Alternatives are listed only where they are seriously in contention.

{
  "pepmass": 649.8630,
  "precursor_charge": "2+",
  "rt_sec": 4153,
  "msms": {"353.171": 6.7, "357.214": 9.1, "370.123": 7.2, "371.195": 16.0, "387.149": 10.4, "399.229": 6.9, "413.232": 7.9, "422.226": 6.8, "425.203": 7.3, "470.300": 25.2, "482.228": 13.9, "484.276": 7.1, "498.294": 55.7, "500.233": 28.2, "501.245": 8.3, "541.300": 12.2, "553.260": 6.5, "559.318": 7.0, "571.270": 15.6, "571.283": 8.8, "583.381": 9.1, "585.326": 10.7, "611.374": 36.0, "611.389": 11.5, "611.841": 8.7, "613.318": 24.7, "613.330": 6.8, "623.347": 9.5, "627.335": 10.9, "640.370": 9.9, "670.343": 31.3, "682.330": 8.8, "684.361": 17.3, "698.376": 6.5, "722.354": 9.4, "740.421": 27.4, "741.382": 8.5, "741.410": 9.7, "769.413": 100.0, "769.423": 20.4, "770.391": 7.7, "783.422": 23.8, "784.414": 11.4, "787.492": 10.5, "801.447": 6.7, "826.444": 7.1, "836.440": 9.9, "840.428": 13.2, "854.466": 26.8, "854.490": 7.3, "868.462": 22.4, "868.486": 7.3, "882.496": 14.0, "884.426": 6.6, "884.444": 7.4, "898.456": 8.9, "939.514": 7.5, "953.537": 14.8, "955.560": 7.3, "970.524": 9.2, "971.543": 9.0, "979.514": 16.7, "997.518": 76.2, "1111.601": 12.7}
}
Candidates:
  DIVGILEQELAV, probability 99%
Elemental formula: C58H99N13O20; Calculated monoisotopic mass: 1297.7129 Da; Error: -1.1 ppm; Share of listed intensity explained: 44%; Bond coverage: 6 of 11; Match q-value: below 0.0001; Protein match: Acyl carrier protein (D1632_10295, A0A3M7LB32); Species: Chryseobacterium nematophagum; Measured neutral mass: 1297.711 Da; Order taken from the database: D1-V3, G4-I5, L10-V12
Labelled peaks: 997.518 is b9 | 498.294 is b5 | 611.374 is b6 | 670.343 is y6-H2O | 500.233 is int LEQE | 740.421 is b7 | 470.300 is a5 | 783.422 is y7-H2O | 979.514 is b9-H2O | 371.195 is int LEQ | 953.537 is y9-H2O | 541.300 is y5-H2O | 784.414 is y7-NH3 | 387.149 is int EQE | 583.381 is a6 | 971.543 is y9 | 413.232 is y4-H2O | 868.486 is b8 | 484.276 is int ILEQ | 559.318 is y5 | 801.447 is y7

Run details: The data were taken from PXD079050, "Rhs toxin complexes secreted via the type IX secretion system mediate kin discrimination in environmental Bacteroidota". Sample origin: Chryseobacterium nematophagum. The sample: material: culture supernatant (secreted proteins); genotype: wild type; time: overnight culture; extract: TCA precipitation. The protease here was trypsin. MS instrument: timsTOF HT.